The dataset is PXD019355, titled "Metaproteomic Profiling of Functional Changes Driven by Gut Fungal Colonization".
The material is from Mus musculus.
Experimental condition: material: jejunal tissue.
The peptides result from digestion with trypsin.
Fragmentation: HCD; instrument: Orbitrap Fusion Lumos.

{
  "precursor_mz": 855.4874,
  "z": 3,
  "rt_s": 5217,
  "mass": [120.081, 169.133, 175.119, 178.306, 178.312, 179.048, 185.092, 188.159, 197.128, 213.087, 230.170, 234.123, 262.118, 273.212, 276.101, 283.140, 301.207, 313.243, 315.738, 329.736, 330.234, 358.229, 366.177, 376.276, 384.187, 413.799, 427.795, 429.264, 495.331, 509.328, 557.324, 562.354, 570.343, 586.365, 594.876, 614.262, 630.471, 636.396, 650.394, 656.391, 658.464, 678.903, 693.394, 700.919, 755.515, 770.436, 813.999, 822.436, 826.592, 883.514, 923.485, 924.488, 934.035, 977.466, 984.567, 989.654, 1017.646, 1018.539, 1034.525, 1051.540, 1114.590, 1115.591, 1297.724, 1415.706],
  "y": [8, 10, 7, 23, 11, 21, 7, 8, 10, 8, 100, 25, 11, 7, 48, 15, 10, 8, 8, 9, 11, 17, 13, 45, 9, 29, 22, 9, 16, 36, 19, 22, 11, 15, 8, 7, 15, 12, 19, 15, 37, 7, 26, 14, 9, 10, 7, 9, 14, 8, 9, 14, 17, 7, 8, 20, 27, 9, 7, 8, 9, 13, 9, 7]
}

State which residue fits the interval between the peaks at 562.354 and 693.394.
The two peaks differ by 131.040; this matches methionine (M), residue mass 131.040.

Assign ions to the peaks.
mz,ion
376.276,y1
562.354,y2
693.394,y3
822.436,y4
923.485,y5
1051.540,y6
301.207,b1
658.464,b2
329.736,b2(2+)
755.515,b3
427.795,b4(2+)
1017.646,b5
509.328,b5(2+)
586.365,b7(2+)
650.394,b8(2+)
700.919,b9(2+)
1034.525,y6-17
273.212,a1
630.471,a2
989.654,a5
283.140,int(PGQ)
384.187,int(PGQT)
230.170,cleaved tag

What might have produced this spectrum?
[+229.1629]-AK[+229.1629]PVYPGQTLQTEMWK[+229.1629]
Match confidence: 0.99

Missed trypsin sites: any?
None present.

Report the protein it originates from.
Peroxisomal multifunctional enzyme type 2 (Hsd17b4, P51660), residues 563 to 578.